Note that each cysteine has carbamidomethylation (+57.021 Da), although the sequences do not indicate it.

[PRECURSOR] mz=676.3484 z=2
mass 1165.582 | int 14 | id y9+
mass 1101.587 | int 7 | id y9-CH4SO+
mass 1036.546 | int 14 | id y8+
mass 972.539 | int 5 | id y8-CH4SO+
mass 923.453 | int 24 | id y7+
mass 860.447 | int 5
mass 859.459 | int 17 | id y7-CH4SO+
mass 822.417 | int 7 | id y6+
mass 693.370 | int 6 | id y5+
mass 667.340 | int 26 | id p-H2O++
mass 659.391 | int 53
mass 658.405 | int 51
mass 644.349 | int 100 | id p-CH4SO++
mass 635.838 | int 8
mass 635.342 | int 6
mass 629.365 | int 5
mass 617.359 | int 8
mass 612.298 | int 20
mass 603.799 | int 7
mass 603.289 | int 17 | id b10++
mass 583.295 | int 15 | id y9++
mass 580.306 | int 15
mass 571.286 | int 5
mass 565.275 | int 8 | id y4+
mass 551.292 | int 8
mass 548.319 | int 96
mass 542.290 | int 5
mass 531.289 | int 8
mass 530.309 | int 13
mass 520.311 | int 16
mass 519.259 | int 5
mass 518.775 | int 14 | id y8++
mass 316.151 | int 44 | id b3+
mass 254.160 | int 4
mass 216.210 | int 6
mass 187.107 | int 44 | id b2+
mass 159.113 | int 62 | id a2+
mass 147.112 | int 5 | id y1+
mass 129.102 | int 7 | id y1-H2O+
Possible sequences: {"SVQ[Deamidated]LTEKRM[Oxidation]DK": "99%"}
Modifications: deamidation on Q3 and oxidation on M9
Chemical formula: C55H98N16O21S
Precursor error: +0.7 ppm
Matched intensity: 56%
Cleavages seen: 7 of 10
Source protein: Complement C3 (C3, P01024)
Position in protein: 672-682

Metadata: The biological source of the sample is Homo sapiens. Sample details: material: depleted plasma; time: baseline; treatment: none (pre-treatment); clinical group: axial spondyloarthritis, responder. Digestion was done with trypsin. Instrument = Q Exactive HF.